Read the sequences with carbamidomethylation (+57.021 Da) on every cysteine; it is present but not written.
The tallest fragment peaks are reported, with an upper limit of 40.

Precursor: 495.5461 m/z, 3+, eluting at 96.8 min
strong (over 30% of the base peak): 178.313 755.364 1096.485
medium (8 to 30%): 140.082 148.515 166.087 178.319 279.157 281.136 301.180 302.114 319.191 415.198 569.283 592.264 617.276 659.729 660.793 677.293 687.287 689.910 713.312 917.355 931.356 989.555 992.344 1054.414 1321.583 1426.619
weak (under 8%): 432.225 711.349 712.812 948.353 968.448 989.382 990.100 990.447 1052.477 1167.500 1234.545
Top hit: DWIHWDPEHSY, 99%
PTMs: none
Formula: C70H85N17O20
Cleavages seen: 8 of 10
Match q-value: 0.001
Precursor neutral mass: 1483.616 Da
Residues the ladder does not order: D6-E8
Interpreted peaks:
- 302.114: b2
- 415.198: b3
- 432.225: c3
- 569.283: c4
- 592.264: y9^2
- 617.276: c9^2
- 660.793: c10^2
- 677.293: z10^2
- 755.364: c5
- 917.355: z7
- 1054.414: z8
- 1096.485: c8
- 1167.500: z9

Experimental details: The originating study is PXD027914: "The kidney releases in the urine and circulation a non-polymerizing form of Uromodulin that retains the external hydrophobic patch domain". This sample is of Homo sapiens origin. Experimental condition: method: Orbitrap Fusion Lumos, chymotrypsin digest, EThcD. Proteins were digested with chymotrypsin. Frag. method: EThcD.